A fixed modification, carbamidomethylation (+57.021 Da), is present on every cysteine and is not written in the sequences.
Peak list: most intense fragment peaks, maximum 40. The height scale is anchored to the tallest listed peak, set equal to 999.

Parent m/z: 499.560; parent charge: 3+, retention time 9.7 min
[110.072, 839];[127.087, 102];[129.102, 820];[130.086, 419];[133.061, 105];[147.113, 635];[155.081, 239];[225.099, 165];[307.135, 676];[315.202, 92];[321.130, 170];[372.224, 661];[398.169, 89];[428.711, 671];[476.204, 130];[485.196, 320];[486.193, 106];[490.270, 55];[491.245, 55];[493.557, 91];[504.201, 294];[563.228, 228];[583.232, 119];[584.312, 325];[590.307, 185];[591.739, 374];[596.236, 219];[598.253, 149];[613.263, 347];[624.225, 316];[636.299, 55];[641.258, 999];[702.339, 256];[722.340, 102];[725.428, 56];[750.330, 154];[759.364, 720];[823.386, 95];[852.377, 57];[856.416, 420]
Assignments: 147.11 (y(1) +K), 315.20 (y(3) +PA), 372.22 (y(4) +G), 702.34 (y(8)), 759.36 (y(9) +G), 856.42 (y(10) +P), 428.71 (y(10)(2+)), 504.20 (b(4)), 641.26 (b(5) +H), 321.13 (b(5)(2+)), 398.17 (b(7)(2+) +PG), 563.23 (b(11)(2+)), 591.74 (b(12)(2+) +G), 129.10 (y(1)-H2O), 130.09 (y(1)-NH3), 624.23 (b(5)-NH3), 476.20 (a(4)), 613.26 (a(5)), 493.56 (prec-H2O(3+)), 127.09 (int. PG-CO), 155.08 (int. PG), 225.10 (int. SH), 485.20 (int. PGGSAD), 110.07 (immonium H)
Putative peptide: [+43.0058]-RGCSHPGGSADGPAK (prob. 99%)
Mods: carbamylation on the N-terminus | Monoisotopic mass: 1495.6586 Da | Bond coverage: 7 of 14 | Taxon: Homo sapiens

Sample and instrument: Species of origin: Homo sapiens. Digestion of the proteins employed trypsin. Fragmentation used: HCD.